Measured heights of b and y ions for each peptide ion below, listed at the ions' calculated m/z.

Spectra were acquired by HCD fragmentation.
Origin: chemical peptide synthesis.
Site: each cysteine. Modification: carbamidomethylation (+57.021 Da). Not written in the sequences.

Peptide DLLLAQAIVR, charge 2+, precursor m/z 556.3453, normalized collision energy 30
175.119 10 y_1
229.118 72 b_2
274.187 6 y_2
329.206 1 y_6(2+)
342.202 49 b_3
385.748 2 y_7(2+)
387.271 7 y_3
442.290 4 y_8(2+)
455.286 7 b_4
458.309 14 y_4
526.324 3 b_5
586.367 32 y_5
657.404 100 y_6
725.419 2 b_7
770.488 78 y_7
883.572 25 y_8

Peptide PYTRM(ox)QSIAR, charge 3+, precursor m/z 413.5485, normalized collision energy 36
175.119 100 y_1
246.156 24 y_2
259.640 5 b_4(2+)
261.123 10 b_2
359.240 24 y_3
446.272 38 y_4
489.761 24 y_8(2+)
518.272 10 b_4
571.293 29 y_9(2+)
574.331 29 y_5
721.366 5 y_6

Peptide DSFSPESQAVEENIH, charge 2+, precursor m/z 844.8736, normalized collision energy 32
156.077 100 y_1
203.066 26 b_2
269.161 18 y_2
350.135 28 b_3
383.204 23 y_3
437.167 32 b_4
512.246 25 y_4
626.794 64 y_11(2+)
641.289 51 y_5
670.310 9 y_12(2+)
740.357 33 y_6
811.394 46 y_7
939.453 9 y_8
949.390 4 b_9
1026.485 38 y_9
1155.528 10 y_10
1252.580 48 y_11
1339.612 8 y_12

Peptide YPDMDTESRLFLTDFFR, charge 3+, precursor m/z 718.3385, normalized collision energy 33
175.119 10 y_1
261.123 7 b_2
322.187 2 y_2
376.150 8 b_3
469.256 31 y_3
473.245 1 y_7(2+)
584.283 3 y_4
622.218 2 b_5
651.354 21 y_10(2+)
685.330 8 y_5
715.875 6 y_11(2+)
766.399 38 y_12(2+)
798.414 8 y_6
823.912 33 y_13(2+)
842.880 1 b_14(2+)
889.433 59 y_14(2+)
945.483 5 y_7
946.946 100 y_15(2+)
995.472 46 y_16(2+)
1058.567 4 y_8

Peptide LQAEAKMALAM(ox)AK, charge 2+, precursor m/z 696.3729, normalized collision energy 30
147.113 35 y_1
218.150 21 y_2
242.150 100 b_2
313.187 39 b_3
365.185 16 y_3
436.222 22 y_4
442.230 18 b_4
475.762 5 y_9(2+)
513.267 11 b_5
540.283 14 y_10(2+)
549.307 13 y_5
575.802 70 y_11(2+)
620.344 31 y_6
639.831 38 y_12(2+)
751.384 52 y_7
772.402 10 b_7
843.439 18 b_8
879.479 28 y_8
950.516 37 y_9
1027.560 11 b_10
1079.559 27 y_10
1150.596 80 y_11

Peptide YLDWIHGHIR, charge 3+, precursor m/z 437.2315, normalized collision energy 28
175.119 8 y_1
241.645 1 y_4(2+)
277.155 8 b_2
288.203 4 y_2
310.175 40 y_5(2+)
366.717 21 y_6(2+)
392.182 2 b_3
425.262 6 y_3
459.756 27 y_7(2+)
482.283 46 y_4
517.270 100 y_8(2+)
573.812 53 y_9(2+)
619.342 62 y_5
732.426 17 y_6
918.506 2 y_7

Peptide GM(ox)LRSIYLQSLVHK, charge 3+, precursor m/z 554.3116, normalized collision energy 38
147.113 24 y_1
205.064 7 b_2
281.144 1 b_5(2+)
284.172 100 y_2
337.686 3 b_6(2+)
356.211 2 y_6(2+)
383.240 26 y_3
412.753 2 y_7(2+)
419.218 7 b_7(2+)
474.249 8 b_4
496.324 12 y_4
561.281 20 b_5
583.356 62 y_5
674.365 74 b_6
711.415 25 y_6
728.935 3 y_12(2+)
824.499 18 y_7
837.429 86 b_7
950.513 20 b_8
987.562 5 y_8

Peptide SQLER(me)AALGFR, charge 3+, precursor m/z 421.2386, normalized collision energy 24
216.098 13 b_2
379.209 5 y_3
402.746 3 y_7(2+)
467.267 17 y_8(2+)
492.293 5 y_4
523.809 100 y_9(2+)
563.330 1 y_5
587.838 4 y_10(2+)
634.367 1 y_6
770.416 2 b_7

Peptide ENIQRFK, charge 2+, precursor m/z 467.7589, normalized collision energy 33
147.113 22 y_1
244.093 46 b_2
289.674 2 y_4(2+)
294.181 6 y_2
346.216 13 y_5(2+)
357.177 9 b_3
450.282 11 y_3
578.341 82 y_4
641.337 6 b_5
691.425 100 y_5
788.405 4 b_6

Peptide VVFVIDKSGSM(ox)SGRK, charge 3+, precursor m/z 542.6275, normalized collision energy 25
147.113 2 y_1
199.144 31 b_2
346.213 10 b_3
445.281 3 b_4
477.245 11 y_9(2+)
534.759 12 y_10(2+)
591.301 38 y_11(2+)
640.835 28 y_12(2+)
714.369 100 y_13(2+)
763.903 5 y_14(2+)
825.388 2 y_8

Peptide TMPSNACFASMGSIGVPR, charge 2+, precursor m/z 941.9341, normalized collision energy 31
175.119 8 y_1
233.095 10 b_2
272.172 51 y_2
371.240 4 y_3
428.262 22 y_4
541.346 6 y_5
628.378 9 y_6
685.399 40 y_7
816.440 33 y_8
825.890 66 y_16(2+)
903.472 77 y_9
974.509 83 y_10
1121.577 76 y_11
1281.608 100 y_12
1352.645 41 y_13
1466.688 23 y_14
1553.720 23 y_15
1650.773 38 y_16

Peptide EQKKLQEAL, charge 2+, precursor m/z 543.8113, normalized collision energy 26
132.102 43 y_1
203.139 57 y_2
258.108 50 b_2
332.182 24 y_3
378.224 5 b_6(2+)
386.203 2 b_3
415.261 14 y_7(2+)
442.745 19 b_7(2+)
478.264 98 b_8(2+)
479.290 52 y_8(2+)
514.298 7 b_4
573.324 12 y_5
627.382 31 b_5
701.419 57 y_6
755.441 26 b_6
829.514 100 y_7
884.484 19 b_7
955.521 14 b_8

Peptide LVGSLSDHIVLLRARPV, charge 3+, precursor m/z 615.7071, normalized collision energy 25
213.160 17 b_2
215.139 1 y_2
270.181 2 b_3
357.213 2 b_4
587.383 6 y_10(2+)
644.896 3 y_11(2+)
688.412 15 y_12(2+)
744.954 8 y_13(2+)
788.470 6 y_14(2+)
816.981 100 y_15(2+)
866.515 7 y_16(2+)

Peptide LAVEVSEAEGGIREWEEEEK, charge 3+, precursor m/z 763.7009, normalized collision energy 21
147.113 2 y_1
185.128 62 b_2
276.155 2 y_2
284.197 28 b_3
405.198 1 y_3
413.239 32 b_4
512.308 26 b_5
567.757 2 y_8(2+)
599.340 5 b_6
624.299 1 y_9(2+)
652.810 1 y_10(2+)
681.320 9 y_11(2+)
728.383 5 b_7
745.842 5 y_12(2+)
781.360 18 y_13(2+)
799.420 1 b_8
845.881 20 y_14(2+)
889.397 100 y_15(2+)
928.462 2 b_9
938.932 65 y_16(2+)
1003.453 74 y_17(2+)
1052.987 57 y_18(2+)
1088.506 14 y_19(2+)